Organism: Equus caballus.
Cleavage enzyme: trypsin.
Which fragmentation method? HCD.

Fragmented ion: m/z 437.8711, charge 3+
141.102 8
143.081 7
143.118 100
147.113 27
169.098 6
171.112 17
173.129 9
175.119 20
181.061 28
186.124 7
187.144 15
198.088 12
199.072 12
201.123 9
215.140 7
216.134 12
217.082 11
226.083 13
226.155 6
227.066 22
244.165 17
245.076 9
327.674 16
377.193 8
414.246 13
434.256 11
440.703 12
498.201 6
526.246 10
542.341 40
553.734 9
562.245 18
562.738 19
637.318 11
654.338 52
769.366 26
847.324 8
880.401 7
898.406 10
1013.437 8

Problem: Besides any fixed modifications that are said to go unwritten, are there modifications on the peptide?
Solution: The answer is no.

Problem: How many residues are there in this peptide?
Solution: Length: 11 residues.

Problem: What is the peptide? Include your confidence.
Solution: GLQDEDGYRMK
ID confidence: firm

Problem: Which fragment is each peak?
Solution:
ion	m/z
y1	147.113
y3	434.256
y5	654.338
y5^2+	327.674
y6	769.366
y7	898.406
y8	1013.437
b2	171.112
y5-17	637.318
y7-18	880.401
y7-18^2+	440.703
y9-18^2+	562.245
y9-17^2+	562.738
a2	143.118
internal-DE-28	217.082
internal-DE-18	227.066
internal-DE	245.076
internal-GYR	377.193

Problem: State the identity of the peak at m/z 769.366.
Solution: That's y6 at m/z 769.366, in other words the last 6 residues (DGYRMK), charge 1+.

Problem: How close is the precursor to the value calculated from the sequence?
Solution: We calculate m/z 437.8714, so the error is -0.8 ppm.

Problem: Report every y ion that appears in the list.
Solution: y1, y3, y5, y6, y7 and y8.